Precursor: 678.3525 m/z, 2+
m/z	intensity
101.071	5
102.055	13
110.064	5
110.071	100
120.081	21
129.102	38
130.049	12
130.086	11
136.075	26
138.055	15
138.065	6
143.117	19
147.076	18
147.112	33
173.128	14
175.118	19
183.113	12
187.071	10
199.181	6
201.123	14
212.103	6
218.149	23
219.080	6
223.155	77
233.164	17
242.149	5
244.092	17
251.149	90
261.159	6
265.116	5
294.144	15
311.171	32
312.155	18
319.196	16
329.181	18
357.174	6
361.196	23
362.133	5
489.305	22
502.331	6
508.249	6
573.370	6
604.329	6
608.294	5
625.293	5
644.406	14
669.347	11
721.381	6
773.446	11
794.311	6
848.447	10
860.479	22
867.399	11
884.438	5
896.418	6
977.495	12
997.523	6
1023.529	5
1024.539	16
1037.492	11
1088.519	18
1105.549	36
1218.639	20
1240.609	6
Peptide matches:
1) HLQELMDGLTAK (confident, 99%)
Modified residues: none; Calculated monoisotopic mass: 1354.6915 Da; Matched intensity: 57%; Cleavages seen: 9 of 11; Source protein: DNA topoisomerase I, mitochondrial (TOP1MT, Q969P6); Position in protein: 412-423; Taxon: Homo sapiens
Assignments: 101.071 -> imm Q | 102.055 -> imm E | 110.071 -> imm H | 129.102 -> y(1)-H2O | 130.086 -> y(1)-NH3 | 147.112 -> y(1) | 201.123 -> y(2)-NH3 | 218.149 -> y(2) | 223.155 -> a(2) | 242.149 -> internal LQ | 251.149 -> b(2) | 319.196 -> y(3) | 361.196 -> b(3)-H2O | 489.305 -> y(5) | 508.249 -> b(4) | 604.329 -> y(6) | 669.347 -> prec-H2O++ | 848.447 -> y(8) | 867.399 -> b(7) | 977.495 -> y(9) | 1037.492 -> b(9) | 1088.519 -> y(10)-NH3 | 1105.549 -> y(10) | 1218.639 -> y(11)
Another precursor seems to contribute: ISEYSEAAITIR (2+, m/z 676.86): 175.118 -> y(1) | 502.331 -> y(4) | 573.370 -> y(5) | 644.406 -> y(6) | 773.446 -> y(7) | 860.479 -> y(8)

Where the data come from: Taxonomy: Homo sapiens. Sample details: strain: K562; treatment: none (nuclear proteome); extract: nuclear extract, FASP digest; method: label-free, SAX fractionation; fraction: SAX pH 6. Protease: trypsin. The method of fragmentation was HCD.